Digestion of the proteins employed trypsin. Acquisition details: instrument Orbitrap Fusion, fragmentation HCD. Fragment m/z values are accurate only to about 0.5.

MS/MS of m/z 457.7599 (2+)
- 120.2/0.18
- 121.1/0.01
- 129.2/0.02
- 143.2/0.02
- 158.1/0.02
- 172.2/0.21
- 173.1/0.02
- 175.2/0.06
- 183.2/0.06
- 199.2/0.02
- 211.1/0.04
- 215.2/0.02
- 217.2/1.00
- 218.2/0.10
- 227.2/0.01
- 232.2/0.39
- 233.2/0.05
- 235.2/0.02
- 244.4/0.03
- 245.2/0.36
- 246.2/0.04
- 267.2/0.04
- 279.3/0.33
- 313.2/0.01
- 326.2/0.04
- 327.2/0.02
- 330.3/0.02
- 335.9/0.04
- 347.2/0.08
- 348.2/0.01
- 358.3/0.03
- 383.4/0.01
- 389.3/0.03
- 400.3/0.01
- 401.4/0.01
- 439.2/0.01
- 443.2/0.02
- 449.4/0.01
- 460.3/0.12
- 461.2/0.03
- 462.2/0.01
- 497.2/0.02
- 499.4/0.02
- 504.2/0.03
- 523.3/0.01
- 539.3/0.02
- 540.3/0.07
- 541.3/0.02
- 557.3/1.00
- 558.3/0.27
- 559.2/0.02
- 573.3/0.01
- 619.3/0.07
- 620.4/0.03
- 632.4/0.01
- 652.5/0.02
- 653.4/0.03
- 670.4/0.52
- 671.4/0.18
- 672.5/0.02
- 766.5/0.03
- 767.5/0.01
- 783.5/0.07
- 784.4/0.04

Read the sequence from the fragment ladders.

Charge 2+ and m/z 457.7599 put the neutral mass of the precursor at 913.505 Da.

y ladder, starting at 19.018 for water plus a proton, read from the C-terminus:
y1 175.2: +156.2 = R
y2 232.2: +57.0 = G
y3 347.2: +115.0 = D
y4 460.3: +113.1 = L/I
y5 557.3: +97.0 = P
y6 670.4: +113.1 = L/I
y7 783.5: +113.1 = L/I
From the last y ion up to MH+: 131.0 = M

b ions: N-terminus first, starting mass one proton (1.007):
b2 245.2: +244.2 = maybe D + E, or F + P, or L/I + M, or M(+15.99) + P; order not shown
b3 358.3: +113.1 = L/I

Peptide matched to the spectrum: MILPLDGR, computed mass 913.506 Da. These steps cannot tell L from I.

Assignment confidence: firm
Peak labels: 557.3 y5; 217.2 a2; 670.4 y6; 232.2 y2; 245.2 b2; 279.3 y5++; 558.3 y5 iso1; 671.4 y6 iso1; 460.3 y4; 347.2 y3; 783.5 y7; 175.2 y1; 784.4 y7 iso1; 335.9 y6++; 653.4 y6-NH3; 461.2 y4 iso1; 766.5 y7-NH3; 358.3 b3; 158.1 y1-NH3; 215.2 y2-NH3; 767.5 y7-NH3 iso1